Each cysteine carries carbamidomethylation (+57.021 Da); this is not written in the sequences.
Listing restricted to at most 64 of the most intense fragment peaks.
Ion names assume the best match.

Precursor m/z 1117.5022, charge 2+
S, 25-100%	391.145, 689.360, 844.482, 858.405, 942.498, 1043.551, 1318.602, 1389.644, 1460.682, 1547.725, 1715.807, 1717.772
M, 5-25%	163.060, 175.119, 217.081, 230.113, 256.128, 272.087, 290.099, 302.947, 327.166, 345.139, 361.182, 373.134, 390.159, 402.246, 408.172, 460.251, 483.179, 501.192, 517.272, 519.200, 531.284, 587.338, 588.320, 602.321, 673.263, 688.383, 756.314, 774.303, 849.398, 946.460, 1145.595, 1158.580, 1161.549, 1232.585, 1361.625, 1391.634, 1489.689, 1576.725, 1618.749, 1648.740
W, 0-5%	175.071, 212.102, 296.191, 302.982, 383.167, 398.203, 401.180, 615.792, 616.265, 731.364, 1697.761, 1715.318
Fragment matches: 175.12 y1 +R, 361.18 y3 +AD, 460.25 y4 +V, 531.28 y5 +A, 602.32 y6 +A, 731.36 y7 +E, 946.46 y9 +NT, 1161.55 y11 +SQ, 1232.59 y12 +A, 1361.63 y13 +E, 1489.69 y14 +Q, 1576.73 y15 +S
Rank 1: AVADETASQEASQNTEAAVADR
Estimated probability: 90%
Chemical formula: C88H144N28O40
Monoisotopic mass: 2233.0095 Da
Matched intensity: 12%
Backbone bonds with an ion: 12 of 21
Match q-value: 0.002
Protein's organism: Frankia alni
Precursor neutral mass: 2232.990 Da
Stretches of unproven order: A1-A7, S12-Q13, N14-T15, A20-D21

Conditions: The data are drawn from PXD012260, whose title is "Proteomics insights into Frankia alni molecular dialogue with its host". Species of origin: Frankia alni ACN14a. Recorded for this sample: strain: ACN14a. Proteolysis: trypsin. These spectra were measured on Q Exactive.